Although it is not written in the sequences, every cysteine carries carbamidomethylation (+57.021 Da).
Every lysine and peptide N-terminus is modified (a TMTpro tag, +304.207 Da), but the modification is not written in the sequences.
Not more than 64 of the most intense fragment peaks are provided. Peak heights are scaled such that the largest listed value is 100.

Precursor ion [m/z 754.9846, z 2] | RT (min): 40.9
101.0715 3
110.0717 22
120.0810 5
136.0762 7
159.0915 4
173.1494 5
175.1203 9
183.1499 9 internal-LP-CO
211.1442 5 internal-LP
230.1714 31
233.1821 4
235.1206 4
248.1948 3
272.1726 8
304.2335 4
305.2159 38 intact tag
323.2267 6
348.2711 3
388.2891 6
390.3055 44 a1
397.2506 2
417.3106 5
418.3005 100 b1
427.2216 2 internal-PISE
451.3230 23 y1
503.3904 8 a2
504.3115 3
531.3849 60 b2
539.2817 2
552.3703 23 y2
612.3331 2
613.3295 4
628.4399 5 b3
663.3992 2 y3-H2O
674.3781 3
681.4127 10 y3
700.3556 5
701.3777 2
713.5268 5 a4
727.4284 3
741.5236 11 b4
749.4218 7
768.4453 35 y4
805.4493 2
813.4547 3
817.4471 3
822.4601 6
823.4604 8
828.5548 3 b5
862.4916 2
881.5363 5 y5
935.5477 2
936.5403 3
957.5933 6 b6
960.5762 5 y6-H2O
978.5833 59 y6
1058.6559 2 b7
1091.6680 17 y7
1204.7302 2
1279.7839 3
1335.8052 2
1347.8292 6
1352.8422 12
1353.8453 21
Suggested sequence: ILPISETK
Conf.: 99%
Other candidates: none
Mods: only the fixed ones | Elemental formula: C57[13C]14H123N11[15N]4O19 | Mass error: +5.0 ppm | Bonds covered: 7 of 7 | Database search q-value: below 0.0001 | Neutral mass: 1507.955 Da | Order taken from the database: none

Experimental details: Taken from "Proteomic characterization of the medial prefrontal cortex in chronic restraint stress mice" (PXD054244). Origin (species): Mus musculus. Recorded for this sample: material: medial prefrontal cortex. For digestion, trypsin was used. The peptides were measured on Orbitrap Fusion Lumos.